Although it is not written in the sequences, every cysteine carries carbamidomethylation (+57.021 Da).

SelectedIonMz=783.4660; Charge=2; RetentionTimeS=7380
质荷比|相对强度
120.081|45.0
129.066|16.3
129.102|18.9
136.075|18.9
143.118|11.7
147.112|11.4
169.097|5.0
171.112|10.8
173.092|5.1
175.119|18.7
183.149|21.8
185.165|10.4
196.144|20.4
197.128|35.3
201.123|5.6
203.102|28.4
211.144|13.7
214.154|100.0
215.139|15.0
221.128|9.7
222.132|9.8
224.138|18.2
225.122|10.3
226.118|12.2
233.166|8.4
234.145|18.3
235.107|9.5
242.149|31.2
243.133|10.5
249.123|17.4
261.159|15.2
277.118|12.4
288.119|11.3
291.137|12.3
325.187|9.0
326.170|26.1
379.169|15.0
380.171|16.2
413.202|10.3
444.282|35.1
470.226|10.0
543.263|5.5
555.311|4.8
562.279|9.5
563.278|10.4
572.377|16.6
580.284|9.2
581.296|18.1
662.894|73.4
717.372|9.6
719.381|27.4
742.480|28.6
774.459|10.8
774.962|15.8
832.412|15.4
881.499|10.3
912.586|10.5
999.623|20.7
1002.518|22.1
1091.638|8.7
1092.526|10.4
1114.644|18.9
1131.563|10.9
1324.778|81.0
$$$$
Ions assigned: 147.112 y1 +K, 234.145 y2 +S, 444.282 y4 +PI, 572.377 y5 +K, 742.480 y7 +GI, 912.586 y9 +GI, 999.623 y10 +S, 1114.644 y11 +D, 1324.778 y13 +PL, 662.894 y13++, 242.149 b2 +QI, 129.102 y1-H2O, 224.138 b2-H2O, 225.122 b2-NH3, 214.154 a2, 774.459 precursor-H2O++, 774.962 precursor-NH3++, 143.118 int GI-CO, 171.112 int GI, 183.149 int IP-CO, 201.123 int IS, 211.144 int IP, 326.170 int PLD, 413.202 int PLDS, 470.226 int PLDSG
Suggested sequence: QIPLDSGIGIKPISK (confidence 99%)
Mods: none
Chemical formula: C71H124N18O21
Calculated mass: 1564.9188 Da
Precursor mass error: -0.9 ppm
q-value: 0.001
From protein: Isocitrate dehydrogenase [NADP] (NIES30_13015, A0A1U7J4D6)
Protein positions: 194-208
Neutral mass: 1564.917 Da
Order not shown by the fragments: Q1-I2, P3-L4, G7-I8, G9-I10, P12-I13

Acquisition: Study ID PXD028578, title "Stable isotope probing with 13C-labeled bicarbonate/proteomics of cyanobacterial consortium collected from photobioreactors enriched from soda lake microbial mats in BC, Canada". The biological source of the sample is Phormidium sp. OSCR. Conditions of this sample: material: cell pellet; treatment: 13C-bicarbonate (2% 13C); setting: stirred photobioreactor, 16:8 h light:dark. The protease used was trypsin. MS/MS on Q Exactive, fragmentation by HCD.